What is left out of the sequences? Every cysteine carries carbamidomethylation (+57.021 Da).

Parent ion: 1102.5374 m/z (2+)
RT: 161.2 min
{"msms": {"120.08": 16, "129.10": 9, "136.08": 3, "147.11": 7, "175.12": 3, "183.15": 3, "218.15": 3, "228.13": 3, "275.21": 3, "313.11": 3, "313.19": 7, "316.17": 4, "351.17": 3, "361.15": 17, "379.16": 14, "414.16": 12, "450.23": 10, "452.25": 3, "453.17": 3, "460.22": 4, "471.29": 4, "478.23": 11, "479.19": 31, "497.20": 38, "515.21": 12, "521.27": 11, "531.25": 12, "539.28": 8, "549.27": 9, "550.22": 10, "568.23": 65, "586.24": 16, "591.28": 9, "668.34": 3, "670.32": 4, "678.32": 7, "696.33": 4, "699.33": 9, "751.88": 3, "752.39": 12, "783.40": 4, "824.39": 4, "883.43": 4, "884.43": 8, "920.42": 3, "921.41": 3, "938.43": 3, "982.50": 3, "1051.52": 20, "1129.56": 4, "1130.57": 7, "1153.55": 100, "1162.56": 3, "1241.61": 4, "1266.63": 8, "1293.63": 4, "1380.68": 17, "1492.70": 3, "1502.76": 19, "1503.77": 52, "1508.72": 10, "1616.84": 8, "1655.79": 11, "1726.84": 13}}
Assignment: SGSFVAFQNIPGSELMSSFAK (99%)
PTMs: none
Formula: C99H150N24O31S
Bond coverage: 13 of 20
Protein match: Lamina-associated polypeptide 2, isoform alpha (TMPO, P42166)
Identified fragments: 120.08 imm F, 129.10 y1-H2O, 147.11 y1, 218.15 y2, 228.13 internal NI, 351.17 a4, 361.15 b4-H2O, 379.16 b4, 450.23 a5, 452.25 y4, 460.22 b5-H2O, 478.23 b5, 521.27 y5-H2O, 531.25 b6-H2O, 539.28 y5, 549.27 b6, 668.34 a7, 670.32 y6, 678.32 b7-H2O, 696.33 b7, 783.40 y7, 824.39 b8, 920.42 b9-H2O, 921.41 b9-NH3, 938.43 b9, 1051.52 b10, 1130.57 b11-H2O, 1153.55 y11, 1266.63 y12, 1380.68 y13, 1508.72 y14, 1655.79 y15, 1726.84 y16

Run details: organism=Homo sapiens. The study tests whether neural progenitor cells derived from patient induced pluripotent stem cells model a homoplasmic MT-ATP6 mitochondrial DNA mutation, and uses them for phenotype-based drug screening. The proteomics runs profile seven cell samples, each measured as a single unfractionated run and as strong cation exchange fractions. Sample details: method: strong cation exchange fractionation; extract: strong cation exchange peptide fraction; fraction: SCX fraction X. The fragmentation method was HCD.